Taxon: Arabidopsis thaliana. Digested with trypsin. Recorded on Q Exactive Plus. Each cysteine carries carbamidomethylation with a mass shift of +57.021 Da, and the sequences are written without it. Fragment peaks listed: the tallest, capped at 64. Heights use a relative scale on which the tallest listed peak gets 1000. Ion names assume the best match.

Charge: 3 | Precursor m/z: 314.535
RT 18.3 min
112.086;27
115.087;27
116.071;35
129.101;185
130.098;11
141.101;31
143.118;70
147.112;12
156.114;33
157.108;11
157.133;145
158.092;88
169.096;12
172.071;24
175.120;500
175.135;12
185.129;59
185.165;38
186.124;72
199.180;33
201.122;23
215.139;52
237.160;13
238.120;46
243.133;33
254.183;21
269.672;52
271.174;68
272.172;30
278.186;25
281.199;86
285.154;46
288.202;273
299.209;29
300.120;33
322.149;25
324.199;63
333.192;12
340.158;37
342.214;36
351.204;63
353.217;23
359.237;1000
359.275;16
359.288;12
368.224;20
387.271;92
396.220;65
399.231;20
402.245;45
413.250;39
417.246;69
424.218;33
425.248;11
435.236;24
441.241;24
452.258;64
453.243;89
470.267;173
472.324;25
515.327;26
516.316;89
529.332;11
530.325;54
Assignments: 112.09 immonium R-NH3 | 141.10 b_3-H2O^2 | 157.11 y_1-H2O | 157.13 int IA-CO | 158.09 y_1-NH3 | 169.10 b_2-NH3 | 172.07 int NG | 175.12 y_1 | 185.13 int IA | 186.12 b_2 | 271.17 y_2-NH3 | 281.20 b_3-H2O | 285.15 int LNG | 288.20 y_2 | 299.21 b_3 | 342.21 y_3-NH3 | 359.24 y_3 | 396.22 b_4-NH3 | 413.25 b_4 | 452.26 b_5-H2O | 453.24 b_5-NH3 | 470.27 b_5 | 472.32 y_4
Call: GKLNGIALR - 0.99
Formula: C41H76N14O11
Share of listed intensity explained: 66%
Observed mass: 940.583 Da
Order taken from the database: G1-K2